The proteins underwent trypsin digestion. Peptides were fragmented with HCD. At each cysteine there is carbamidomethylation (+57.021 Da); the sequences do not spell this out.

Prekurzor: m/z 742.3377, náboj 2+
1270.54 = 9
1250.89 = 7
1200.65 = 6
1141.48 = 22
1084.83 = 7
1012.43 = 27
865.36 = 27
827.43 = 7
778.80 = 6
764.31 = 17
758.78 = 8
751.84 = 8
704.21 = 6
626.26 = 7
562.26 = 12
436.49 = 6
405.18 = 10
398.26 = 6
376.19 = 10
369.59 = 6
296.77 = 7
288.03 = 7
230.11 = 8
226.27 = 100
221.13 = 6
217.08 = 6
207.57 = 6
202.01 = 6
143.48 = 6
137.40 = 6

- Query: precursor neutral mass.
  1482.661 Da, the result of (m/z minus 1.00728) times 2.

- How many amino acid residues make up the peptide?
  It has 13 residues.

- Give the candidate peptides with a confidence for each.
  LTQEFTSDADNSR
Confidence in the match: 99%

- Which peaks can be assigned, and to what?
  y3: 376.19
internal-QEF: 405.18
y5: 562.26
y11-18^2: 626.26
y7: 764.31
y8: 865.36
y9: 1012.43
y10: 1141.48

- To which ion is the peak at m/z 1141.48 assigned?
  Assignment for m/z 1141.48: y10, i.e. the last 10 residues (EFTSDADNSR), charge 1+.

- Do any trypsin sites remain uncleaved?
  Zero.